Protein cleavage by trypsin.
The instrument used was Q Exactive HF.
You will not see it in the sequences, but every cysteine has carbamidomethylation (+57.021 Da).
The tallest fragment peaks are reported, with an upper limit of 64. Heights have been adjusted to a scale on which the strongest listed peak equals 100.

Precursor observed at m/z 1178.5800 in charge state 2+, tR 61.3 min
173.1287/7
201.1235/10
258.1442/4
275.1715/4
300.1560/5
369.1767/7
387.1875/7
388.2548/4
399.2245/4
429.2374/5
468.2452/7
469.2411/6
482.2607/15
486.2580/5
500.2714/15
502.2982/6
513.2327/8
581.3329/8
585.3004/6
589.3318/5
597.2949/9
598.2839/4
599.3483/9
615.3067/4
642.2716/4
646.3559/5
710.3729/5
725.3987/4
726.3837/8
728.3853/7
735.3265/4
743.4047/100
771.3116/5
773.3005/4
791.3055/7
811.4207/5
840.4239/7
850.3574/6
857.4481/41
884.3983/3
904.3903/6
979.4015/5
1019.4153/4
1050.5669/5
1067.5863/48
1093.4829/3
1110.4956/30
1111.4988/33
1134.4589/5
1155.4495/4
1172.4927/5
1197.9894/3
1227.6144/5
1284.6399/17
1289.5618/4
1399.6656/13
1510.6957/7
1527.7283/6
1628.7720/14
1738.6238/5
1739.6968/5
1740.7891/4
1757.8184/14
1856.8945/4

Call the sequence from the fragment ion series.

Neutral precursor mass: 2355.145 Da, from m/z 1178.5800 at charge 2+.

Reading from the C-terminal end, the y series starts at water plus a proton (19.018):
y2 275.1715: +256.1537 = a gap, perhaps K + Q
y3 388.2548: +113.0833 = L/I
y4 502.2982: +114.0434 = N
y5 589.3318: +87.0336 = S
y6 646.3559: +57.0241 = G
y7 743.4047: +97.0488 = P
y8 857.4481: +114.0434 = N
y10 1067.5863: +210.1382 = a gap, perhaps L/I + P
y11 1227.6144: +160.0281 = C(+57.02)
y12 1284.6399: +57.0255 = G
y13 1399.6656: +115.0257 = D
y14 1527.7283: +128.0627 = Q
y15 1628.7720: +101.0437 = T
y16 1757.8184: +129.0464 = E
y17 1856.8945: +99.0761 = V
From the last y ion up to MH+: 499.26 = a stretch that the mass alone does not identify

b ladder from the N-terminus, baseline proton = 1.007:
b2 201.1235: +200.1162 = a gap, perhaps L/I + S, or T + V
b4 429.2374: +228.1139 = a gap, perhaps D + L/I, or E + V
b5 500.2714: +71.0340 = A
b6 599.3483: +99.0769 = V
b7 728.3853: +129.0370 = E
b? 1289.5618: +561.1765 = a stretch that the mass alone does not identify

Partial sequence: {200.1162}{228.1139}AVETQDGC{210.1382}NPGSNL{256.1537}. L is written for L/I.

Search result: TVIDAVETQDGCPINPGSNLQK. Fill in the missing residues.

TV accounts for the 200.1162 gap (calc. 200.116).
ID accounts for the 228.1139 gap (calc. 228.111).
PI accounts for the 210.1382 gap (calc. 210.137).
QK accounts for the 256.1537 gap (calc. 256.154).
The whole peptide comes to 2355.138 Da, against 2355.145 measured.

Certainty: 99%
Identified fragments:
- 173.1287: a2
- 201.1235: b2
- 258.1442: y2-NH3
- 275.1715: y2
- 300.1560: IDA internal
- 388.2548: y3
- 399.2245: VIDA internal
- 429.2374: b4
- 469.2411: PGSNL internal
- 482.2607: b5-H2O
- 500.2714: b5
- 502.2982: y4
- 581.3329: b6-H2O
- 589.3318: y5
- 599.3483: b6
- 646.3559: y6
- 710.3729: b7-H2O
- 725.3987: y7-H2O
- 726.3837: y7-NH3
- 728.3853: b7
- 743.4047: y7
- 811.4207: b8-H2O
- 840.4239: y8-NH3
- 857.4481: y8
- 1050.5669: y10-NH3
- 1067.5863: y10
- 1227.6144: y11
- 1284.6399: y12
- 1289.5618: b12
- 1399.6656: y13
- 1510.6957: y14-NH3
- 1527.7283: y14
- 1628.7720: y15
- 1740.7891: y16-NH3
- 1757.8184: y16
- 1856.8945: y17
Likely co-fragmented peptide: DSSEDKEIDDEEDDDVKDNNIPEIEEHDEL, charge 3, m/z 1177.49; its peaks: y4 513.2327, y5 642.2716, y6 771.3116, b7 791.3055, y7 884.3983, b8 904.3903, b9 1019.4153, y9 1110.4956